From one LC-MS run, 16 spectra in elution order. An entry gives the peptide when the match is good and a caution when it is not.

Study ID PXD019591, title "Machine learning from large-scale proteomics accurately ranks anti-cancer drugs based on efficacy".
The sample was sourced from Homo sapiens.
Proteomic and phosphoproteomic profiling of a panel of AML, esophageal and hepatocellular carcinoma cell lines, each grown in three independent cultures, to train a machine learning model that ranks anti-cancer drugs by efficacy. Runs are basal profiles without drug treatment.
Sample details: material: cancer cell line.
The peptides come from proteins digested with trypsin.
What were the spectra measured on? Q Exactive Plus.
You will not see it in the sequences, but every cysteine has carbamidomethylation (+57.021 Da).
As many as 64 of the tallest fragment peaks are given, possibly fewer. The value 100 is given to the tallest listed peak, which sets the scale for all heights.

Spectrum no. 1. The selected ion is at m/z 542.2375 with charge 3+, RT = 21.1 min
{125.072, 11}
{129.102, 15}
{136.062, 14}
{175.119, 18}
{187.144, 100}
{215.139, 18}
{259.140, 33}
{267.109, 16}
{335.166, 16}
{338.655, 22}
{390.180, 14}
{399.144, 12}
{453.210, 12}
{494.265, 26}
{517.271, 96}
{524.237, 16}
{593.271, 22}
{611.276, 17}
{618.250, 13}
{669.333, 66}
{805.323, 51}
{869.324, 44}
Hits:
* HEVSASTQS[Phospho]TPASSR | possible, 50%
* HEVSASTQST[Phospho]PASSR | unlikely, 35%
The doubt is over which residue is modified.
Protein match: Spectrin beta chain, non-erythrocytic 1 (SPTBN1, Q01082)
Protein's organism: Homo sapiens
Fragment ions for the leading candidate: y1 = 175.119 | y5 = 517.271 | y5^2 = 259.140 | b2 = 267.109 | b4 = 453.210 | b5 = 524.237 | b6 = 611.276 | b6-H2O = 593.271

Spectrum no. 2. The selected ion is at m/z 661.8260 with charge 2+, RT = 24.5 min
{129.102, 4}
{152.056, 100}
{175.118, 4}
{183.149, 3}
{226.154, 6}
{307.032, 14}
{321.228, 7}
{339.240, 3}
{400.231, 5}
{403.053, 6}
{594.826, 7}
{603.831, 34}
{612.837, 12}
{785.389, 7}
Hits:
* KPLS[Phospho]REDEIR | likely, 70%
* KPLT[Phospho]SSSAAPQR | unlikely, 10%
The evidence is split between these peptides.
Fragment ions for the leading candidate: y1 = 175.118 | b2 = 226.154 | b3 = 339.240 | b3-H2O = 321.228 | parent-H3PO4^2 = 612.837

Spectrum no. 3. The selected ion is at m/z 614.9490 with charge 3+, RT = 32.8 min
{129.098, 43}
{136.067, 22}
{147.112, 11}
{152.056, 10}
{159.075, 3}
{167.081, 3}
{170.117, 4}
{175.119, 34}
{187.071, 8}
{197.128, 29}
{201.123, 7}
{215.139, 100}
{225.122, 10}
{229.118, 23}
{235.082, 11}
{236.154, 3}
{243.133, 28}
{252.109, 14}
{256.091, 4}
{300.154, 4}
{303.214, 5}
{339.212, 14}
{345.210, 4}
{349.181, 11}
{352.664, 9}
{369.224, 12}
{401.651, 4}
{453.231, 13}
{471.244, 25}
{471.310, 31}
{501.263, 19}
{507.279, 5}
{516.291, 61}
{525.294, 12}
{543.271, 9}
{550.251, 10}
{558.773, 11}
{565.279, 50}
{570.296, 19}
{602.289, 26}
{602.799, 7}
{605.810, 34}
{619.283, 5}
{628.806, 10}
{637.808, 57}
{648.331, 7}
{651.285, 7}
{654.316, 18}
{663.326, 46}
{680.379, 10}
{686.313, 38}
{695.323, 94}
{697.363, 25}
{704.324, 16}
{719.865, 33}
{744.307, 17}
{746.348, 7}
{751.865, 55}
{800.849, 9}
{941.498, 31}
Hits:
* EIIDASDKEGM[Oxidation]S[Phospho]PAKR | confident, 99%
Molecular formula: C72H124N21O31PS
Monoisotopic mass: 1841.8230 Da
Protein match: Serine/threonine-protein kinase PRP4 homolog (PRP4K, Q13523)
Protein's organism: Homo sapiens
Stretches of unproven order: E1-I2, S6-D7, K8-S12, P13-A14
Fragment ions: y1 = 175.119 | y2 = 303.214 | y4^2 = 236.154 | y9^2 = 550.251 | y11^2 = 651.285 | y13^2 = 744.307 | y14^2 = 800.849 | b2 = 243.133 | b4 = 471.244 | y9-H3PO4^2 = 501.263 | y10-H3PO4^2 = 558.773 | y11-H3PO4^2 = 602.289 | y11-CH4SO^2 = 619.283 | y12-H3PO4^2 = 637.808 | y13-H3PO4^2 = 695.323 | y14-H3PO4^2 = 751.865 | b2-H2O = 225.122 | b4-H2O = 453.231 | b13-H3PO4^2 = 686.313 | a2 = 215.139 | int. AS = 159.075 | int. DA = 187.071 | int. ID-CO = 201.123 | int. ID = 229.118 | int. IDA = 300.154

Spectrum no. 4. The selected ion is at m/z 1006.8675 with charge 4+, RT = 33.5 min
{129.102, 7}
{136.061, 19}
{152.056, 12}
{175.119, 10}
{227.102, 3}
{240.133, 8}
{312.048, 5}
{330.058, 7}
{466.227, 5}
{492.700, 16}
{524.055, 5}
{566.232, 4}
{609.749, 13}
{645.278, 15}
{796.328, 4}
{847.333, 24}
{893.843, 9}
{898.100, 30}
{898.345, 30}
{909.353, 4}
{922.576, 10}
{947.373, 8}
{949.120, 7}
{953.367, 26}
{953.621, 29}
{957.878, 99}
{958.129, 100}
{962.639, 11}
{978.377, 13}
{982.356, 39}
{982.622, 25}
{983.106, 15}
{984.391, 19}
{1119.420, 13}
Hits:
* [Gln->pyro-Glu]-QKPES[Phospho]DDDS[Phospho]DRENKGEDTEMQNDSFHSDSHMDR | possible, 60%
* [Gln->pyro-Glu]-QKPESDDDS[Phospho]DRENKGEDT[Phospho]EMQNDSFHSDSHMDR | unlikely, 20%
The doubt is over which residue is modified.
Fragment ions for the leading candidate: y1 = 175.119 | y5 = 645.278 | y7 = 847.333 | y8 = 984.391 | y8^2 = 492.700 | y9^2 = 566.232 | y10^2 = 609.749 | y19^2 = 1119.420 | b2 = 240.133 | b4 = 466.227 | y15-H2O^2 = 909.353

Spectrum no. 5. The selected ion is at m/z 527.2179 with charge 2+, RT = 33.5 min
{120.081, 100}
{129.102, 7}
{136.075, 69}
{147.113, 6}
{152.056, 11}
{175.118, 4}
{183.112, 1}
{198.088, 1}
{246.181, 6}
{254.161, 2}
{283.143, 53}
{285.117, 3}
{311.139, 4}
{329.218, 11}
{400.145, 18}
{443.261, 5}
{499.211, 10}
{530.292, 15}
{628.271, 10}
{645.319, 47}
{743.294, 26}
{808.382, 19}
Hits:
* FYDSNT[Phospho]VK | probable, 95%
Molecular formula: C44H65N10O18P
Monoisotopic mass: 1052.4216 Da
Protein match: Serine/threonine-protein kinase PAK 2 (PAK2, Q13177)
Protein's organism: Homo sapiens
Stretches of unproven order: F1-Y2, S4-T6
Fragment ions: y1 = 147.113 | y2 = 246.181 | y5 = 628.271 | y6 = 743.294 | b2 = 311.139 | y1-H2O = 129.102 | y3-H3PO4 = 329.218 | y4-H3PO4 = 443.261 | y5-H3PO4 = 530.292 | y6-H3PO4 = 645.319 | y7-H3PO4 = 808.382 | a2 = 283.143 | immonium F = 120.081 | immonium Y = 136.075

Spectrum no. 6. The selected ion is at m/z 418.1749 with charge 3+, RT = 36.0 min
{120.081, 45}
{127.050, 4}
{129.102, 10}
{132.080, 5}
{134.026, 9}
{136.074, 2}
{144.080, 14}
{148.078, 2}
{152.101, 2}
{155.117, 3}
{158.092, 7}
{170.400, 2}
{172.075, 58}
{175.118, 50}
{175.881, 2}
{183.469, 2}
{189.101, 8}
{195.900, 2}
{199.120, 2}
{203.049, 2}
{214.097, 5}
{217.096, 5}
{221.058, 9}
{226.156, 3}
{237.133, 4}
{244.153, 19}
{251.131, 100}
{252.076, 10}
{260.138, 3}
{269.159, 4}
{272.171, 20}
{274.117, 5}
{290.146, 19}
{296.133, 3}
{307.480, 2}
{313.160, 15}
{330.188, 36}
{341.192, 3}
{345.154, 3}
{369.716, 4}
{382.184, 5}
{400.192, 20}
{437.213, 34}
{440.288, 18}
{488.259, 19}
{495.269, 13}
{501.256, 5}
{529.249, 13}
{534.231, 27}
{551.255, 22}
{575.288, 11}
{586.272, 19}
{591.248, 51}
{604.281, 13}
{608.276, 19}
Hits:
* RSS[Phospho]SFGNFDR | possible, 40%
* RSSS[Phospho]FGNFDR | unlikely, 30%
* RS[Phospho]SSFGNFDR | unlikely, 25%
The doubt is over which residue is modified.
Protein match: SAM domain-containing protein SAMSN-1 (SAMSN1, Q9NSI8)
Protein's organism: Homo sapiens
Fragment ions for the leading candidate: y1 = 175.118 | y2 = 290.146 | y3 = 437.213 | y4 = 551.255 | y5 = 608.276 | y1-NH3 = 158.092 | y4-NH3 = 534.231 | y5-NH3 = 591.248 | b3-H3PO4 = 313.160 | b4-H3PO4 = 400.192 | b6-H3PO4 = 604.281 | immonium F = 120.081

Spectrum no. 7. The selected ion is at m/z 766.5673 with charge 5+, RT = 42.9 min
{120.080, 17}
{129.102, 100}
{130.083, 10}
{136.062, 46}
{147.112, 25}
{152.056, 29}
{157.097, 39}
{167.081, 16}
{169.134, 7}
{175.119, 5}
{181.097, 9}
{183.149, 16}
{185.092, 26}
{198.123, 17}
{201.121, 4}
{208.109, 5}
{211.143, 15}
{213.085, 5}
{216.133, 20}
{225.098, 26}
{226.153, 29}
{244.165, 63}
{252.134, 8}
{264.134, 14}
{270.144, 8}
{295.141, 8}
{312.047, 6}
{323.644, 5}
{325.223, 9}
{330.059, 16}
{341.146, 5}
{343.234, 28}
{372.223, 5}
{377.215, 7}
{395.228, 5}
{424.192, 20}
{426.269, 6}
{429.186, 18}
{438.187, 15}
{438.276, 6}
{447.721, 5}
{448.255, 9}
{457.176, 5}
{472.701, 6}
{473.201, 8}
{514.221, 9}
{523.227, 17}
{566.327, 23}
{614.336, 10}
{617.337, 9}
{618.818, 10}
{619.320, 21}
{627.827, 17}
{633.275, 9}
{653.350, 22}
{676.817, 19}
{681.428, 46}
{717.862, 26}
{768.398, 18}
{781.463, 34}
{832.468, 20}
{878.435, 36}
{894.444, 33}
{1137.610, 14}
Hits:
* S[Phospho]PQNSHSHSTPSSSVRPNSPSPTALAFGDHPIVQPK | unlikely, 35%
* SPQNSHS[Phospho]HSTPSSSVRPNSPSPTALAFGDHPIVQPK | unlikely, 20%
* SPQNSHSHS[Phospho]TPSSSVRPNSPSPTALAFGDHPIVQPK | unlikely, 15%
* SPQNS[Phospho]HSHSTPSSSVRPNSPSPTALAFGDHPIVQPK | unlikely, 5%
The doubt is over which residue is modified.
Fragment ions for the leading candidate: y1 = 147.112 | y2 = 244.165 | y3 = 372.223 | y6 = 681.428 | y10 = 1137.610 | y1-H2O = 129.102 | y2-H2O = 226.153 | b2-H3PO4 = 167.081 | b3-H3PO4 = 295.141 | b6-H3PO4 = 633.275 | b8-H3PO4^2 = 429.186 | b9-H3PO4^2 = 472.701 | b10-H3PO4^2 = 523.227 | int. PTA-H2O = 252.134 | int. PTA = 270.144 | immonium F = 120.080

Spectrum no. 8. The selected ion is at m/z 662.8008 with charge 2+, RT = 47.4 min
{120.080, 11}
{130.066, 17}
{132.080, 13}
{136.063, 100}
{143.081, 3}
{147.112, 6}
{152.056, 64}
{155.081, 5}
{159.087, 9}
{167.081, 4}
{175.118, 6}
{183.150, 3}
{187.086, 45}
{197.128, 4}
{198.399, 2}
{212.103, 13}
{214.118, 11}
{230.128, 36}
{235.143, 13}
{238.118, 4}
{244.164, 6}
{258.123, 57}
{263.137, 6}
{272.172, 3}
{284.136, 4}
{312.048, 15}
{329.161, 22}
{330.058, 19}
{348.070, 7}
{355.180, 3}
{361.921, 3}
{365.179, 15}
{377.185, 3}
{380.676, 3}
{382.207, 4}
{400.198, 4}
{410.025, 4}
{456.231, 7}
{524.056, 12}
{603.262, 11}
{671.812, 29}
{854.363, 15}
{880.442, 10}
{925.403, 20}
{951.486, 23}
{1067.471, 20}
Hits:
* AWAAALENSS[Phospho]PK | likely, 75%
* AWAAALENS[Phospho]SPK | unlikely, 20%
The doubt is over which residue is modified.
Protein match: Peroxisome proliferator-activated receptor gamma coactivator-related protein 1 (PPRC1, Q5VV67)
Protein's organism: Homo sapiens
Fragment ions for the leading candidate: y1 = 147.112 | y2 = 244.164 | y7 = 854.363 | y8 = 925.403 | y10 = 1067.471 | b2 = 258.123 | b3 = 329.161 | b4 = 400.198 | a2 = 230.128 | int. AAA = 214.118

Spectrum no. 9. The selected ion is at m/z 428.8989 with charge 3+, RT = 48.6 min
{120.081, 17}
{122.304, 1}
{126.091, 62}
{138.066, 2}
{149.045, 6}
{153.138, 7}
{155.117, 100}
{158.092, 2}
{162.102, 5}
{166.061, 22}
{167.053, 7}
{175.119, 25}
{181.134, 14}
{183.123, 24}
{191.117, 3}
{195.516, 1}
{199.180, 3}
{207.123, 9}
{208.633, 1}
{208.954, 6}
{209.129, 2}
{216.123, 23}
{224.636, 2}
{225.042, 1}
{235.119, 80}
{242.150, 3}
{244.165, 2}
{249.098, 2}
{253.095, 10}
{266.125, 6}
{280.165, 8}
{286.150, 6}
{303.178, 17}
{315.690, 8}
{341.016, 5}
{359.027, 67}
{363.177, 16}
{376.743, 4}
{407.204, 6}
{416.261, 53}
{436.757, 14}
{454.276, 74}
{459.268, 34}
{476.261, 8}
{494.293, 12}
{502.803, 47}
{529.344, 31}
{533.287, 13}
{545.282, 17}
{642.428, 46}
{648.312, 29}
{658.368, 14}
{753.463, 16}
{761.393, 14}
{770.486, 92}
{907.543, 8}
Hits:
* S[Phospho]LPHQLLLQR | confident, 99%
Molecular formula: C54H94N17O17P
Monoisotopic mass: 1283.6751 Da
Protein match: SH3 and multiple ankyrin repeat domains protein 3 (SHANK3, Q9BYB0)
Protein's organism: Homo sapiens
Stretches of unproven order: S1-L2
Fragment ions: y1 = 175.119 | y2 = 303.178 | y3 = 416.261 | y3^2 = 208.633 | y4 = 529.344 | y5 = 642.428 | y6 = 770.486 | y7 = 907.543 | y7^2 = 454.276 | y8^2 = 502.803 | y1-NH3 = 158.092 | y2-NH3 = 286.150 | y6-NH3 = 753.463 | y8-NH3^2 = 494.293 | b3-H3PO4 = 280.165 | b4-H2O^2 = 249.098 | b5-H3PO4 = 545.282 | b6-H3PO4 = 658.368 | a2 = 253.095 | int. PH-CO = 207.123 | int. PH = 235.119 | int. QL = 242.150 | int. HQ = 266.125 | int. PHQ = 363.177 | int. LPHQ = 476.261

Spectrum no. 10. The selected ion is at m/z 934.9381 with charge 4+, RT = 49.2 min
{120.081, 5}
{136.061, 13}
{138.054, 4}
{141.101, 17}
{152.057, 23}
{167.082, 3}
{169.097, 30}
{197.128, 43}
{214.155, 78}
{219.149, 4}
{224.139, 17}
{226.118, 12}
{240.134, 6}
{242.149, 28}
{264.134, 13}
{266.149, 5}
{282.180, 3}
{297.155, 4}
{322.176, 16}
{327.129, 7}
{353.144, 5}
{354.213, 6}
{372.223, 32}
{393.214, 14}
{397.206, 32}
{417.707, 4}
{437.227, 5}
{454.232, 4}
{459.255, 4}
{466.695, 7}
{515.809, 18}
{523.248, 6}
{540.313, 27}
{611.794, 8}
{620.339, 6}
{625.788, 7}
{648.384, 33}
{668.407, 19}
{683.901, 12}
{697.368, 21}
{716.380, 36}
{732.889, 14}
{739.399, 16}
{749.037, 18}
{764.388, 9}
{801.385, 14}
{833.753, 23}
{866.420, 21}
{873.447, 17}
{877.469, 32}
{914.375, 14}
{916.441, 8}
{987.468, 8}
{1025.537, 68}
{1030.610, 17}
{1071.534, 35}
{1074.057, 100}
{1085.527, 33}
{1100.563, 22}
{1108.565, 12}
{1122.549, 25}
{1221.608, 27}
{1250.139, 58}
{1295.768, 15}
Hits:
* QLPALDGSLM[Oxidation]GPES[Phospho]PPAQEEEAPVS[Phospho]PHKKPAPQK | likely, 70%
* QLPALDGS[Phospho]LM[Oxidation]GPESPPAQEEEAPVS[Phospho]PHKKPAPQK | unlikely, 15%
The doubt is over which residue is modified.
Protein match: Protein KRI1 homolog (KRI1, Q8N9T8)
Protein's organism: Homo sapiens
Fragment ions for the leading candidate: y3 = 372.223 | y5 = 540.313 | y6 = 668.407 | y9 = 1030.610 | y9^2 = 515.809 | y12^2 = 697.368 | y13^2 = 732.889 | y20^3 = 749.037 | b2 = 242.149 | y3-H2O = 354.213 | y12-H3PO4^2 = 648.384 | y13-H3PO4^2 = 683.901 | y19-H3PO4^2 = 1025.537 | y20-H3PO4^2 = 1074.057 | b2-H2O = 224.139 | b3-NH3 = 322.176 | b4-NH3 = 393.214 | b6-H2O = 620.339 | b8-H2O = 764.388 | b9-H2O = 877.469 | a2 = 214.155 | int. PA-CO = 141.101 | int. PA = 169.097 | int. PV = 197.128 | int. PQ = 226.118 | int. PPA = 266.149 | int. LPA = 282.180 | int. PAQ = 297.155 | int. PALD = 397.206 | int. PALDG = 454.232 | int. PPAQE = 523.248

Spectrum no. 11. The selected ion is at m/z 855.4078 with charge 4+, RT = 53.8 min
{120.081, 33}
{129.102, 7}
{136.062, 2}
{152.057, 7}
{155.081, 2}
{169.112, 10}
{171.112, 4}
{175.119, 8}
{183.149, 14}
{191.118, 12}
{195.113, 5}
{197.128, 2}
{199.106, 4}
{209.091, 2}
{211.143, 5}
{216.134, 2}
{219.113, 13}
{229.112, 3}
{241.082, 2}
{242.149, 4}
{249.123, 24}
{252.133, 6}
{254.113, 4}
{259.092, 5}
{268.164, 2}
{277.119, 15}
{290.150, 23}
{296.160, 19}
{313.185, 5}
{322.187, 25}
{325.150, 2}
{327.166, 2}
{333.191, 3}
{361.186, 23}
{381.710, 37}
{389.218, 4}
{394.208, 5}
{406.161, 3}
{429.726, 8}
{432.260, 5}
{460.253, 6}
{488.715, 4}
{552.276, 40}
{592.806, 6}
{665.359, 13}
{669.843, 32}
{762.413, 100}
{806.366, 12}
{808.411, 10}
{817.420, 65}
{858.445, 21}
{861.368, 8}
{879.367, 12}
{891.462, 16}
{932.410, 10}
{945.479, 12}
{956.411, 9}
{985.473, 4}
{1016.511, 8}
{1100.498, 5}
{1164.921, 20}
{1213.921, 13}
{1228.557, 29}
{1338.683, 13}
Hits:
* AFAAVPTSHPPEDAPAQPPTPGPAASPEQLS[Phospho]FR | probable, 90%
Molecular formula: C150H225N40O50P
Monoisotopic mass: 3417.6031 Da
Protein match: Protein scribble homolog (SCRIB, Q14160)
Protein's organism: Homo sapiens
Stretches of unproven order: A1-F2, P6-S31
Fragment ions: y1 = 175.119 | y2 = 322.187 | b2 = 219.113 | b3 = 290.150 | b4 = 361.186 | b5 = 460.253 | y7-H3PO4 = 858.445 | y7-H3PO4^2 = 429.726 | y8-H3PO4 = 945.479 | y9-H3PO4 = 1016.511 | y11-H3PO4^2 = 592.806 | y13-H3PO4 = 1338.683 | y13-H3PO4^2 = 669.843 | y16-H3PO4^2 = 817.420 | a2 = 191.118 | a4 = 333.191 | a5 = 432.260 | int. AAV = 242.149 | int. PGP = 252.133 | int. AVP = 268.164 | int. PPT = 296.160 | int. PAAS = 327.166 | int. FAAV = 389.218 | int. PAQP = 394.208 | immonium F = 120.081

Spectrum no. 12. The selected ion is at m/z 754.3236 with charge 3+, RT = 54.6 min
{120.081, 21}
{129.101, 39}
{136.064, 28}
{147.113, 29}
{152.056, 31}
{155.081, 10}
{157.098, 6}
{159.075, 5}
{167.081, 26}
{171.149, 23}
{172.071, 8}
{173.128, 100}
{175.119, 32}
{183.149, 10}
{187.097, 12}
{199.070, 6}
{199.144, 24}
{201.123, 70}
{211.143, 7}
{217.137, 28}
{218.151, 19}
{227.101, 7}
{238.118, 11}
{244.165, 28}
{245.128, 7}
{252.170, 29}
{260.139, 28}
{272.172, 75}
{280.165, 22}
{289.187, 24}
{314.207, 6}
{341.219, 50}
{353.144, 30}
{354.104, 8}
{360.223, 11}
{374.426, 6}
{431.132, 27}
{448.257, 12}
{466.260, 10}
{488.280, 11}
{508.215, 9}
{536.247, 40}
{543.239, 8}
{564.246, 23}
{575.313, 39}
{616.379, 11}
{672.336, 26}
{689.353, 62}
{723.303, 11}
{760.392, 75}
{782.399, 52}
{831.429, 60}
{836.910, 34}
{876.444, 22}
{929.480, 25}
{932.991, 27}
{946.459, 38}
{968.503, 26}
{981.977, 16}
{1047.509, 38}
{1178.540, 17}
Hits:
* VSS[Phospho]PLPS[Phospho]PSAMTDAANSQAAAK | possible, 60%
* VS[Phospho]SPLPS[Phospho]PSAMTDAANSQAAAK | unlikely, 15%
* VSS[Phospho]PLPSPS[Phospho]AMTDAANSQAAAK | unlikely, 15%
The doubt is over which residue is modified.
Protein match: Transcriptional repressor p66-beta (GATAD2B, Q8WXI9)
Protein's organism: Homo sapiens
Fragment ions for the leading candidate: y1 = 147.113 | y2 = 218.151 | y3 = 289.187 | y4 = 360.223 | y5 = 488.280 | y6 = 575.313 | y7 = 689.353 | y8 = 760.392 | y9 = 831.429 | y10 = 946.459 | y11 = 1047.509 | y12 = 1178.540 | b3 = 354.104 | b5 = 564.246 | y1-H2O = 129.101 | y2-NH3 = 201.123 | y7-NH3 = 672.336 | b5-H3PO4 = 466.260 | a5 = 536.247

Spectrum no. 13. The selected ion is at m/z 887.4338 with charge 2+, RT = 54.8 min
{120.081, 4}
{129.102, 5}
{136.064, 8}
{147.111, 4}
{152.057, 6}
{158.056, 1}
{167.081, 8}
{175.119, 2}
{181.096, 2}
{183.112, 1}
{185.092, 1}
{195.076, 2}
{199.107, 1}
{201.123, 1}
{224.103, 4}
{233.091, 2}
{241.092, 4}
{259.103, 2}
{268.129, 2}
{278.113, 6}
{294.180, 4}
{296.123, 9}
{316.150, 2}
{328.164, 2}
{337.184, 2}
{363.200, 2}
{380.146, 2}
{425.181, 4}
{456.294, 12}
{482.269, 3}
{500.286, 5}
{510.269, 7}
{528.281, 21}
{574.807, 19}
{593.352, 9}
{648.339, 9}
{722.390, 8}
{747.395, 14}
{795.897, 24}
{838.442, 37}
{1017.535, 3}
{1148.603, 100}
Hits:
* LS[Phospho]PTFPESIEHPLAR | probable, 95%
Molecular formula: C77H121N20O26P
Monoisotopic mass: 1772.8499 Da
Protein match: RNA-binding E3 ubiquitin-protein ligase MEX3C (MEX3C, Q5U5Q3)
Protein's organism: Homo sapiens
Stretches of unproven order: L1-S2, P3-T4, P6-I9, P12-A14
Fragment ions: y1 = 175.119 | y4 = 456.294 | y5 = 593.352 | y6 = 722.390 | y10 = 1148.603 | y10^2 = 574.807 | y11^2 = 648.339 | y13^2 = 747.395 | b2-H3PO4 = 183.112 | b5-H3PO4 = 528.281 | parent-H3PO4^2 = 838.442 | int. PT-H2O = 181.096 | int. PT = 199.107 | int. SI = 201.123 | immonium F = 120.081

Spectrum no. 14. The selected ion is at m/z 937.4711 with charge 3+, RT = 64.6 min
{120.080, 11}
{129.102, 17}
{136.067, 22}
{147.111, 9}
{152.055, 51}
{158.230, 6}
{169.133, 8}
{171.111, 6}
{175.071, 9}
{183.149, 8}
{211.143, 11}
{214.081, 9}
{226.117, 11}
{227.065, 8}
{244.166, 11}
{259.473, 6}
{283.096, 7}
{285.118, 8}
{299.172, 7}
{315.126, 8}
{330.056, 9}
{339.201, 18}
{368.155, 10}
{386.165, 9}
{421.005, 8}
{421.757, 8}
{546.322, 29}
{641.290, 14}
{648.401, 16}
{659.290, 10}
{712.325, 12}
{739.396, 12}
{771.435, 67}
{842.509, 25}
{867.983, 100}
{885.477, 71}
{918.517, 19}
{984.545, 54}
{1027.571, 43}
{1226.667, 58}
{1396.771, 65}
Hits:
* SSGTAS[Phospho]SVAFTPLQGLEIVNPQAAEKK | possible, 40%
* SSGTASS[Phospho]VAFTPLQGLEIVNPQAAEKK | unlikely, 25%
* SSGT[Phospho]ASSVAFTPLQGLEIVNPQAAEKK | unlikely, 10%
* S[Phospho]SGTASSVAFTPLQGLEIVNPQAAEKK | unlikely, 5%
The doubt is over which residue is modified.
Protein match: U4/U6 small nuclear ribonucleoprotein Prp31 (PRPF31, Q8WWY3)
Protein's organism: Homo sapiens
Fragment ions for the leading candidate: y1 = 147.111 | y5 = 546.322 | y7 = 771.435 | y8 = 885.477 | y9 = 984.545 | y11 = 1226.667 | y13 = 1396.771 | y16^2 = 867.983 | y17^2 = 918.517 | y19^2 = 1027.571 | b2 = 175.071 | y1-H2O = 129.102 | b3-H2O = 214.081 | b4-H2O = 315.126 | b5-H2O = 386.165 | b8-H3PO4 = 659.290 | int. VA = 171.111 | int. PL-CO = 183.149 | int. PL = 211.143 | int. PQ = 226.117 | int. LQG = 299.172 | int. PLQ = 339.201 | immonium F = 120.080

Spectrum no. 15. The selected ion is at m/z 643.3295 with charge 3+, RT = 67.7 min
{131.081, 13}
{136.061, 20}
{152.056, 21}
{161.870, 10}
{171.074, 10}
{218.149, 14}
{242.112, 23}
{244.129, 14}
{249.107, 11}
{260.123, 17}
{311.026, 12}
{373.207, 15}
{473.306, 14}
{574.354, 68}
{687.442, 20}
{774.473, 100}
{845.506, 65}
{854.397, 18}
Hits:
* SATLSGS[Phospho]ATNLASLTAALAK | possible, 50%
* SATLSGSAT[Phospho]NLASLTAALAK | unlikely, 25%
* SATLS[Phospho]GSATNLASLTAALAK | unlikely, 15%
The doubt is over which residue is modified.
Protein match: Kinesin-like protein KIF13B (KIF13B, Q9NQT8)
Protein's organism: Homo sapiens
Fragment ions for the leading candidate: y2 = 218.149 | y5 = 473.306 | y6 = 574.354 | y7 = 687.442 | y8 = 774.473 | y9 = 845.506 | b3 = 260.123 | b4 = 373.207 | b3-H2O = 242.112 | a2 = 131.081 | int. TAA = 244.129

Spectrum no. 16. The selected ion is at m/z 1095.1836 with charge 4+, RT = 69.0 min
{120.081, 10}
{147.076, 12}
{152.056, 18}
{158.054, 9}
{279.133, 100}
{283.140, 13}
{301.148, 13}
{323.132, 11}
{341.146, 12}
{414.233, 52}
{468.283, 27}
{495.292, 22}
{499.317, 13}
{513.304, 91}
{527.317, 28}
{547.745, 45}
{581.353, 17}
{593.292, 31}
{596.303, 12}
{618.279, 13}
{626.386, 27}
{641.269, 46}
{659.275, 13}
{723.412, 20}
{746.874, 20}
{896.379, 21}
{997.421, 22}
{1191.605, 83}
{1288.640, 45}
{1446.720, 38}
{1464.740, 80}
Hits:
* QTQWDPPTWES[Phospho]PGDDASLEHEAEMDLGT[Phospho]PTYDENPMK | unlikely, 25%
* QTQWDPPTWES[Phospho]PGDDAS[Phospho]LEHEAEMDLGTPTYDENPMK | unlikely, 15%
* QTQWDPPT[Phospho]WES[Phospho]PGDDASLEHEAEMDLGTPTYDENPMK | unlikely, 5%
* QTQWDPPTWESPGDDAS[Phospho]LEHEAEMDLGT[Phospho]PTYDENPMK | unlikely, 5%
The doubt is over which residue is modified.
Fragment ions for the leading candidate: y5 = 618.279 | y7 = 896.379 | y8 = 997.421 | y9^2 = 547.745 | b5 = 659.275 | b3-NH3 = 341.146 | b5-H2O = 641.269